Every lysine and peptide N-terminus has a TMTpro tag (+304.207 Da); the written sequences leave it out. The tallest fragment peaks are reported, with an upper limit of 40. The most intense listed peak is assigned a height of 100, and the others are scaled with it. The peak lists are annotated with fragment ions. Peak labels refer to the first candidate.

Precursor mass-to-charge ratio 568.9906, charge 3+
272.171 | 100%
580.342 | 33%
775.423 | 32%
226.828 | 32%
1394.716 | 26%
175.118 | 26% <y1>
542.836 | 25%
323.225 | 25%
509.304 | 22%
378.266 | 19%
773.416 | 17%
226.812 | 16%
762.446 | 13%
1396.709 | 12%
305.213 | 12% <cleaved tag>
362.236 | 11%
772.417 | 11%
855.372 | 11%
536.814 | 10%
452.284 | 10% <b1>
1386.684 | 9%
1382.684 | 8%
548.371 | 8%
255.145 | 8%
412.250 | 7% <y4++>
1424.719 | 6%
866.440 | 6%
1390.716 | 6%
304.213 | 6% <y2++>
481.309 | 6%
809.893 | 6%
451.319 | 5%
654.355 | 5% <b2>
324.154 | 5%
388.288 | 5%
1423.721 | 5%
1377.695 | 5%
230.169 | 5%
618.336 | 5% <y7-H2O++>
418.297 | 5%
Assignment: FW[+15.9949]VESEKR
Posterior probability: 40%
Next best: none of these, probability 60%
Observed mass: 1703.950 Da

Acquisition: Digestion was done with trypsin. Instrument | Orbitrap Fusion Lumos.